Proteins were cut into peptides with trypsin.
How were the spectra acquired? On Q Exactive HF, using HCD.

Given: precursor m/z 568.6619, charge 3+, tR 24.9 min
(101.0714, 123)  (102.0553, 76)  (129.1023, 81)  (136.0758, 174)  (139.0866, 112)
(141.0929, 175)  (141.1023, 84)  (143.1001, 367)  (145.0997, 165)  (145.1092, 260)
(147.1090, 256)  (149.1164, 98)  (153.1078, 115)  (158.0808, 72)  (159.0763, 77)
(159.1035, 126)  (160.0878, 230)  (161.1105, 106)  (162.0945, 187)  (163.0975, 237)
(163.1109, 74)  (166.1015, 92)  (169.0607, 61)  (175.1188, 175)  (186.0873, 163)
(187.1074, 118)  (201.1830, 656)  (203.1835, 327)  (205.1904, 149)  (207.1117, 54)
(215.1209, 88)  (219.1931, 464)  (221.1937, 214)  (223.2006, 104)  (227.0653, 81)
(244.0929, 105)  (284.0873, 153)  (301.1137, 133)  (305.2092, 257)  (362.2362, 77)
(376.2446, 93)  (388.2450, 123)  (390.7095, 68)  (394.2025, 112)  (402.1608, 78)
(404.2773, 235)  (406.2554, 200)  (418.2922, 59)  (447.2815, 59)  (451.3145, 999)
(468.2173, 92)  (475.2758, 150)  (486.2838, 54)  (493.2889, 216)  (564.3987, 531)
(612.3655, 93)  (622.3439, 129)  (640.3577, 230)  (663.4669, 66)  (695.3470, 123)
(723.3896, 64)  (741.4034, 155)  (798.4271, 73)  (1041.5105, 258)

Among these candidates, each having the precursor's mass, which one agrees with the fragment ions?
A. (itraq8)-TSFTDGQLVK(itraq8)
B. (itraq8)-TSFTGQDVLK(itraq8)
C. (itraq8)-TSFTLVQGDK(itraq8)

B fits best. Matched b and y ions by option: 7 for A, 9 for B and 5 for C.

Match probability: 0.99
Identified fragments: 101.0714 -> Imm-Q | 301.1137 -> internal GQD | 305.2092 -> cleaved tag | 402.1608 -> internal TGQD | 406.2554 -> b1 | 451.3145 -> y1 | 475.2758 -> b2-H2O | 493.2889 -> b2 | 564.3987 -> y2 | 612.3655 -> a3 | 622.3439 -> b3-H2O | 640.3577 -> b3 | 663.4669 -> y3 | 723.3896 -> b4-H2O | 741.4034 -> b4 | 798.4271 -> b5 | 1041.5105 -> b7